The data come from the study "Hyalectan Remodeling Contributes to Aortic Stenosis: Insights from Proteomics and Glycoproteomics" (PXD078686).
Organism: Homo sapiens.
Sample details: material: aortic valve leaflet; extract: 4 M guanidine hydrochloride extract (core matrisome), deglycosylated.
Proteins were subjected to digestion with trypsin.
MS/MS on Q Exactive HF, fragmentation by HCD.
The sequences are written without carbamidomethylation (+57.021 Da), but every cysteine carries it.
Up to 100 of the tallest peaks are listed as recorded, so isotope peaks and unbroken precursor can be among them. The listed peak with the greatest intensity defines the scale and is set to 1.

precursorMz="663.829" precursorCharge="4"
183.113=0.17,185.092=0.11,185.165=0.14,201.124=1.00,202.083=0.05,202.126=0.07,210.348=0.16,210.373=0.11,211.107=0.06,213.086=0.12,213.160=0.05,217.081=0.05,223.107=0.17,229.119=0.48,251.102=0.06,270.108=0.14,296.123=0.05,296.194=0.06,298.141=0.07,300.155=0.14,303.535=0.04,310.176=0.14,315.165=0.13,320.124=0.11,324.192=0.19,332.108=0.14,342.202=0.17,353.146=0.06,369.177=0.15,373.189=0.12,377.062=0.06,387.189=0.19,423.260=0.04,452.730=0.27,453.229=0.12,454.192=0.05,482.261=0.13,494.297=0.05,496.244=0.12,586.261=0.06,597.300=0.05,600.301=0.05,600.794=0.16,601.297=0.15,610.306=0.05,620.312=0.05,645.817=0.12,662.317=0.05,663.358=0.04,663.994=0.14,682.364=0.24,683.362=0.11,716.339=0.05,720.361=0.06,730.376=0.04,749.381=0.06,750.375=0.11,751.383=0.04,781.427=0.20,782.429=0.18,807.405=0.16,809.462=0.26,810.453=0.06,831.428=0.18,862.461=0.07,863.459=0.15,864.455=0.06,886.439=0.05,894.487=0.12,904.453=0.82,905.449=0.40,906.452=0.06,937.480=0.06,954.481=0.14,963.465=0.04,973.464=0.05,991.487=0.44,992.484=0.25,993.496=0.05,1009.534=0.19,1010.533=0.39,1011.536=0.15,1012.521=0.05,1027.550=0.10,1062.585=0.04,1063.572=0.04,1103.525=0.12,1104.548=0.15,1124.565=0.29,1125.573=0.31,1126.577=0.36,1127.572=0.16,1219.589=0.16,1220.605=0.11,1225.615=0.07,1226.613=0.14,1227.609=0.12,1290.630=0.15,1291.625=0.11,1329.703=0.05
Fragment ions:
* 201.124 = a2
* 904.453 = y8
* 229.119 = b2
* 991.487 = y9
* 905.449 = y8 iso1
* 452.730 = y8^2
* 992.484 = y9 iso1
* 387.189 = internal SLAD
* 324.192 = b3-18
* 342.202 = b3
* 807.405 = y7
* 1219.589 = y11
* 1290.630 = y12
* 369.177 = internal VGPD
* 1104.548 = y10
* 300.155 = internal LAD
* 270.108 = internal GPD
* 482.261 = y4
* 453.229 = y8^2 iso1
* 645.817 = y12^2
* 496.244 = y9^2
* 1291.625 = y12 iso1
* 202.126 = a2 iso1
* 720.361 = y6
* 906.452 = y8 iso2
* 586.261 = internal PSTHY
* 211.107 = b2-18
* 610.306 = y11^2
* 886.439 = y8-18
* 973.464 = y9-18
* 423.260 = b4-18
* 963.465 = y18-17^2
Top candidate: EVIVGPDTTSYSLADLSPSTHYTAK
Posterior probability: 99%
Chemical formula: C117H182N28O42; Calculated monoisotopic mass: 2651.2966 Da; Matched intensity: 45%; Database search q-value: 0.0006; Protein match: Tenascin (TNC, P24821); Order not fixed by the main ion series: E1-V2, V4-L13, T20-H21, Y22-K25